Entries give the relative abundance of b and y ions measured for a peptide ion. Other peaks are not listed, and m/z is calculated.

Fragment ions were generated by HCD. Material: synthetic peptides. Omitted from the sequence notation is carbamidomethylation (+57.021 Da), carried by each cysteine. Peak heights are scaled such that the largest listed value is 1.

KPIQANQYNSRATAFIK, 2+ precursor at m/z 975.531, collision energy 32
147.113/0.12 y1
226.155/0.12 b2
260.197/0.08 y2
339.239/0.20 b3
407.265/0.12 y3
478.302/0.08 y4
538.335/0.08 b5
650.387/0.04 y6
650.841/0.04 b11^2+
652.378/0.04 b6
736.884/0.08 b13^2+
772.402/0.20 b14^2+
806.416/0.16 y14^2+
845.937/0.56 b15^2+
862.958/0.16 y15^2+
902.479/0.56 b16^2+
911.484/1.00 y16^2+
943.500/0.24 b8
1007.563/0.12 y9
1057.542/0.04 b9
1170.627/0.20 y10
1298.685/0.16 y11
1412.728/0.28 y12
1483.765/0.36 y13
1611.824/0.40 y14
1690.866/0.04 b15
1724.908/0.16 y15
1821.961/0.12 y16

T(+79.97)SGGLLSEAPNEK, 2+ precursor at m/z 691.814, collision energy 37
147.113/0.09 y1
269.053/0.03 b2
276.155/0.09 y2
390.198/0.09 y3
487.251/1.00 y4
558.288/0.38 y5
687.331/0.12 y6
774.363/0.51 y7
887.447/0.33 y8
1000.531/0.05 y9
1057.552/0.29 y10
1114.574/0.04 y11
1201.606/0.04 y12

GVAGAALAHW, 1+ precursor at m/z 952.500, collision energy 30
205.097/0.10 y1
228.134/0.04 b3
342.156/1.00 y2
356.193/0.08 b5
413.193/0.41 y3
427.230/0.18 b6
526.277/0.14 y4
540.314/0.20 b7
597.314/0.13 y5
611.351/0.22 b8
668.352/0.05 y6
725.373/0.07 y7
748.410/0.47 b9
796.410/0.08 y8

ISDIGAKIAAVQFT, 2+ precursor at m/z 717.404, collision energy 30
120.066/0.26 y1
201.123/0.28 b2
267.134/1.00 y2
316.150/0.64 b3
395.193/0.15 y3
429.234/0.08 b4
470.777/0.08 b10^2+
486.256/0.06 b5
520.311/0.05 b11^2+
557.293/0.21 b6
584.340/0.06 b12^2+
657.874/0.04 b13^2+
685.388/0.13 b7
798.472/0.20 b8
869.509/0.22 b9
877.514/0.05 y8
940.546/0.49 b10
948.551/0.03 y9
1005.573/0.13 y10
1039.615/0.48 b11
1118.657/0.02 y11
1167.673/0.44 b12
1233.684/0.03 y12
1320.716/0.04 y13